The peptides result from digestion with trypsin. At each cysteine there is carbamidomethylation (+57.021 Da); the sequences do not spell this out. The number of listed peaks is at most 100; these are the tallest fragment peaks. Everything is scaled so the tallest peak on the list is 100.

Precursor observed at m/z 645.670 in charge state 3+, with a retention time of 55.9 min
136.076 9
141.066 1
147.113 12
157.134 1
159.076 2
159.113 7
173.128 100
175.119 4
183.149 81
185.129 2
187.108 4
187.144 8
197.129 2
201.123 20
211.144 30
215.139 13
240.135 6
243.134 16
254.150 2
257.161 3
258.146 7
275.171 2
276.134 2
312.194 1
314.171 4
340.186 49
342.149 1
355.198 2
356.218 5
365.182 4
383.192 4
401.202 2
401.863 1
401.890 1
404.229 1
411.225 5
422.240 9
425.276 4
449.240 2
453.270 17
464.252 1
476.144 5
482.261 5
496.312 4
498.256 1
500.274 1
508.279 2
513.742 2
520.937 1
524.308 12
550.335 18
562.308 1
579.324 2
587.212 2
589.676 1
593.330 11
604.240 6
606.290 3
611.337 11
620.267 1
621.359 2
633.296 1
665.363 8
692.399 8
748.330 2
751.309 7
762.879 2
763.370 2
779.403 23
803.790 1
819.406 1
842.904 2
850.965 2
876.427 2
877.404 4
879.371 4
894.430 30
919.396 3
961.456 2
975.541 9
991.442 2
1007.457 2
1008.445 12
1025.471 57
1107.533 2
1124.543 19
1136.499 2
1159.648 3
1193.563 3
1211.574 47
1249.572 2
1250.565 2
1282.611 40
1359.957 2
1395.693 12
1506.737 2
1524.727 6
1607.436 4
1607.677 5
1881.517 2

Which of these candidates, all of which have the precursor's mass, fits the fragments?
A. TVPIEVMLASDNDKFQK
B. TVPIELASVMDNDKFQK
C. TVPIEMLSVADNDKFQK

Best fit: B

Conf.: 99%
Peak annotations:
141.066 AS-H2O internal
147.113 y1
157.134 LA-CO internal
159.076 AS internal
159.113 SV-CO internal
173.128 a2
183.149 PI-CO internal
185.129 LA internal
187.108 SV internal
197.129 VP internal
201.123 b2
211.144 PI internal
215.139 IE-CO internal
243.134 IE internal
257.161 y2-H2O
258.146 y2-NH3
275.171 y2
276.134 FQ internal
314.171 ELA internal
340.186 PIE internal
356.218 IEL internal
401.202 ELAS internal
404.229 y3-H2O
422.240 y3
453.270 PIEL internal
476.144 MDND internal
524.308 PIELA internal
550.335 y4
606.290 y10++
611.337 PIELAS internal
633.296 y11-NH3++
665.363 y5
762.879 y13++
779.403 y6
819.406 y14++
876.427 y7-H2O
877.404 y7-NH3
894.430 y7
1007.457 y8-H2O
1008.445 y8-NH3
1025.471 y8
1124.543 y9
1193.563 y10-H2O
1211.574 y10
1282.611 y11
1395.693 y12
1506.737 y13-H2O
1524.727 y13